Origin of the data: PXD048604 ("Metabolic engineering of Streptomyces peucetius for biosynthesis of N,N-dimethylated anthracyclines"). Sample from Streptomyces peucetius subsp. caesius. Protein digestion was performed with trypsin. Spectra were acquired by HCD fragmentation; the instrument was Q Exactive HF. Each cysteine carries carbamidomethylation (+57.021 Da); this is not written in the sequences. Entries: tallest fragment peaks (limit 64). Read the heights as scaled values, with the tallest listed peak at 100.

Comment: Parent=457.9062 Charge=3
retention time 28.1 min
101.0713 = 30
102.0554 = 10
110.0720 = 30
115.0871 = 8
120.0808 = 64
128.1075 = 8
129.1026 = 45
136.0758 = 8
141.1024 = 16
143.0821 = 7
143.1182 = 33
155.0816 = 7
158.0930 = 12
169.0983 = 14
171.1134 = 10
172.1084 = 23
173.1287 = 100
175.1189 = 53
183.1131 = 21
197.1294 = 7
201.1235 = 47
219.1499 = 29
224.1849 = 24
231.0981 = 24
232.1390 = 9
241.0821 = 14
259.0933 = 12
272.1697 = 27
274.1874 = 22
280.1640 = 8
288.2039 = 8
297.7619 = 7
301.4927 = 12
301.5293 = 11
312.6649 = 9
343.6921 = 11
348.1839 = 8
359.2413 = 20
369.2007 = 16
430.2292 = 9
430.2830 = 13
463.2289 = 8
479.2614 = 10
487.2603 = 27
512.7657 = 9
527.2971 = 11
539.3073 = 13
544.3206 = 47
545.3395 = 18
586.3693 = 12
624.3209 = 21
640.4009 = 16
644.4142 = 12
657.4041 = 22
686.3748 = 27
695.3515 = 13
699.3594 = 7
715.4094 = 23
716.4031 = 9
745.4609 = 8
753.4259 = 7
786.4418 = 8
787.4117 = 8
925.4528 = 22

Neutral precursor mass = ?
1370.697 Da; that is (m/z − 1.00728) times 3.

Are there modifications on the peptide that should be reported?
None to report.

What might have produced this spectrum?
TVFVTEAHGPASR 0.99

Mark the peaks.
immonium E = 102.0554 | immonium H = 110.0720 | immonium F = 120.0808 | y1-NH3 = 158.0930 | a2 = 173.1287 | y1 = 175.1189 | b2-H2O = 183.1131 | b2 = 201.1235 | y6 2+ = 312.6649 | y7 2+ = 348.1839 | y9 2+ = 463.2289 | y5 = 487.2603 | y10 2+ = 512.7657 | y6 = 624.3209 | y7 = 695.3515 | y9 = 925.4528

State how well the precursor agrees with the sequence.
The theoretical m/z is 457.9054, which gives an error of +1.8 ppm.

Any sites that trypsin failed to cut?
The peptide contains none.